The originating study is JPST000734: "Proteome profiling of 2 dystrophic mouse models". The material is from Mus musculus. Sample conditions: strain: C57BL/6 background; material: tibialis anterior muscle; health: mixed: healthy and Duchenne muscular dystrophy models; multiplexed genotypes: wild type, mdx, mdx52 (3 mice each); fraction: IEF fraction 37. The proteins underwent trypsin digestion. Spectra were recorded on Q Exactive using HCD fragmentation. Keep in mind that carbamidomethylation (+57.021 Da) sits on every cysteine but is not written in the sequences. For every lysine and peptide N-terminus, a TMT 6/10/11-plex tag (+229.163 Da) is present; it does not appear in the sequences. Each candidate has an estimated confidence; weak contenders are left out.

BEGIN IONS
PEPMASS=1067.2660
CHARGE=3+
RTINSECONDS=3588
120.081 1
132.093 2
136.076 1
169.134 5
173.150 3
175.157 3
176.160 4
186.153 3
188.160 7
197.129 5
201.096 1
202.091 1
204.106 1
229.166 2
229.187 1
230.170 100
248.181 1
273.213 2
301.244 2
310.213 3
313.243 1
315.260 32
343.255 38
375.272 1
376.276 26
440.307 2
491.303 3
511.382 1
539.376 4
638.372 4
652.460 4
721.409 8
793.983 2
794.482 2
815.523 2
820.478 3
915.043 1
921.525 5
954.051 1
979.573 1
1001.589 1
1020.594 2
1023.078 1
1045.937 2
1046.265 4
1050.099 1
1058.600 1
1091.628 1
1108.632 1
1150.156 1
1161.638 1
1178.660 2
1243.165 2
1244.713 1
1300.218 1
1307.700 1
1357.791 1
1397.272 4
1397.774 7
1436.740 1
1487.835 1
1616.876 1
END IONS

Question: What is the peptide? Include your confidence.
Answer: IPVLYGEVEKLEESAVTVM[+15.9949]FDK
How sure: 99%
Other possibilities: nothing close

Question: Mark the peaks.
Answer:
  120.081 F immonium
  136.076 Y immonium
  230.170 cleaved tag
  310.213 PVL internal
  315.260 a1
  343.255 b1
  376.276 y1
  440.307 b2
  491.303 y2
  511.382 a3
  539.376 b3
  638.372 y3
  652.460 b4
  721.409 y4-CH4SO
  793.983 b10^2
  794.482 b10^2 13C
  815.523 b5
  820.478 y5-CH4SO
  915.043 b12^2
  921.525 y6-CH4SO
  979.573 b13^2
  1001.589 b7
  1020.594 y7-CH4SO
  1023.078 b14^2
  1045.937 parent-CH4SO^3
  1046.265 parent-CH4SO^3 13C
  1058.600 b15^2
  1091.628 y8-CH4SO
  1150.156 b17-NH3^2
  1178.660 y9-CH4SO
  1307.700 y10-CH4SO
  1436.740 y11-CH4SO

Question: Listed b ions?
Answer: b1, b2, b3, b4, b5, b7, b10, b12, b13, b14 and b15.